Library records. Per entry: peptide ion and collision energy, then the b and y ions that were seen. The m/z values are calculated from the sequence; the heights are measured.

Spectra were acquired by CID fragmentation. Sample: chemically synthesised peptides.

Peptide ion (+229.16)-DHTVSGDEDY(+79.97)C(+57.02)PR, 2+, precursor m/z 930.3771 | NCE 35
345.197/0.680 b1
413.716/0.050 b6(2+)
432.202/0.120 y3
482.256/0.280 b2
535.751/0.130 b8(2+)
546.179/0.030 y8(2+)
583.304/0.300 b3
589.695/0.020 y9(2+)
593.265/0.070 b9(2+)
639.229/0.050 y10(2+)
675.232/1.000 y4
682.372/0.500 b4
689.753/0.020 y11(2+)
758.282/0.040 y12(2+)
769.404/0.240 b5
790.259/0.300 y5
794.795/0.270 b11(2+)
826.426/0.530 b6
843.321/0.470 b12(2+)
919.302/0.080 y6
941.453/0.870 b7
1034.328/0.120 y7
1070.495/0.220 b8
1091.350/0.630 y8
1178.382/0.550 y9
1185.522/0.790 b9
1277.450/0.210 y10
1378.498/0.130 y11
1515.557/0.710 y12
1588.582/0.050 b11
1685.635/0.210 b12

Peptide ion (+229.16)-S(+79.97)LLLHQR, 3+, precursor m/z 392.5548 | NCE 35
175.119/0.100 y1
220.622/0.780 y3(2+)
277.164/0.690 y4(2+)
303.178/0.460 y2
333.706/0.240 y5(2+)
397.169/0.030 b1
437.243/0.160 b5(2+)
440.236/1.000 y3
501.273/0.070 b6(2+)
510.253/0.200 b2
553.320/0.400 y4
623.337/0.570 b3
666.405/0.010 y5
736.421/0.190 b4

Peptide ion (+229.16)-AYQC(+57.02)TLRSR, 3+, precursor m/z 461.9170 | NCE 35
175.119/0.238 y1
262.151/0.238 y2
266.172/0.095 y4(2+)
301.207/0.428 b1
316.696/0.095 y5(2+)
396.711/0.095 y6(2+)
418.252/0.190 y3
464.271/0.190 b2
531.336/0.095 y4
542.272/0.333 y8(2+)
561.800/0.428 b7(2+)
592.329/1.000 b3
605.316/0.524 b8(2+)
632.384/0.048 y5
752.360/0.095 b4
853.408/0.095 b5

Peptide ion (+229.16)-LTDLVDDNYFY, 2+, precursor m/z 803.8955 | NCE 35
329.150/0.343 y2
492.213/0.029 y3
559.329/0.029 b3
672.413/0.086 b4
771.481/0.400 b5
836.310/0.143 y6
886.508/0.086 b6
935.378/0.029 y7
1001.535/0.086 b7
1115.578/0.286 b8
1278.641/1.000 b9

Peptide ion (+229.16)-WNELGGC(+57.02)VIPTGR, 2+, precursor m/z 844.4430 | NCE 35
333.188/0.010 y3
416.250/0.180 b1
430.241/0.720 y4
515.279/0.010 y10(2+)
530.292/0.190 b2
543.325/0.160 y5
642.393/0.070 y6
659.335/0.640 b3
772.419/0.330 b4
802.424/0.080 y7
829.441/0.120 b5
859.445/0.130 y8
886.462/0.080 b6
916.467/0.470 y9
1029.551/0.510 y10
1046.493/0.150 b7
1145.561/0.410 b8
1158.594/0.150 y11
1258.645/1.000 b9
1272.636/0.390 y12
1355.698/0.010 b10
1456.746/0.020 b11
1513.767/0.080 b12

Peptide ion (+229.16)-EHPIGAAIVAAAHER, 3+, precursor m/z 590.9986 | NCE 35
175.119/0.020 y1
292.151/0.010 y5(2+)
297.166/0.010 b3(2+)
304.162/0.030 y2
327.670/0.040 y6(2+)
353.708/0.070 b4(2+)
359.213/0.020 b1
377.204/0.050 y7(2+)
382.219/0.170 b5(2+)
417.737/0.460 b6(2+)
433.746/0.040 y8(2+)
441.220/0.100 y3
453.256/1.000 b7(2+)
469.264/0.020 y9(2+)
496.272/0.420 b2
504.783/0.010 y10(2+)
509.798/0.850 b8(2+)
512.258/0.190 y4
533.294/0.040 y11(2+)
559.332/0.470 b9(2+)
583.295/0.200 y5
594.851/0.110 b10(2+)
630.369/0.180 b11(2+)
638.362/0.070 y13(2+)
654.332/0.450 y6
665.888/0.080 b12(2+)
706.409/0.030 b4
706.891/0.020 y14(2+)
734.417/0.060 b13(2+)
753.400/0.470 y7
763.430/0.020 b5
798.938/0.060 b14(2+)
834.467/0.020 b6
866.484/0.160 y8
905.504/0.060 b7
937.521/0.060 y9
1008.559/0.030 y10
1018.588/0.030 b8
1065.580/0.110 y11

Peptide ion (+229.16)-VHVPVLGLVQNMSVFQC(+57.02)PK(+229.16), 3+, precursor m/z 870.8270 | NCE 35
329.239/0.037 b1
331.713/0.037 b4(2+)
376.276/0.315 y1
381.212/0.019 y4(2+)
437.789/0.019 b6(2+)
466.298/0.130 b2
473.328/0.593 y2
504.281/0.019 y6(2+)
522.842/0.093 b8(2+)
547.797/0.019 y7(2+)
565.366/0.130 b3
572.376/0.111 b9(2+)
613.317/0.037 y8(2+)
633.359/0.407 y3
636.406/0.111 b10(2+)
662.419/0.037 b4
670.339/0.037 y9(2+)
693.427/0.407 b11(2+)
734.368/0.093 y10(2+)
758.947/0.556 b12(2+)
761.487/0.333 b5
783.902/0.111 y11(2+)
802.463/0.278 b13(2+)
840.444/0.241 y12(2+)
851.997/0.556 b14(2+)
874.571/0.056 b6
908.486/0.667 y5
925.497/0.333 y14(2+)
931.593/0.056 b7
975.031/0.037 y15(2+)
989.561/0.796 b16(2+)
1007.555/0.130 y6
1023.557/0.019 y16(2+)
1044.677/0.074 b8
1069.576/1.000 b17(2+)
1073.092/0.037 y17(2+)
1094.587/0.259 y7
1118.103/0.093 b18(2+)
1141.621/0.037 y18(2+)
1143.745/0.111 b9
1225.627/0.056 y8
1271.804/0.037 b10
1339.670/0.037 y9
1385.847/0.019 b11
1467.729/0.037 y10
1566.797/0.037 y11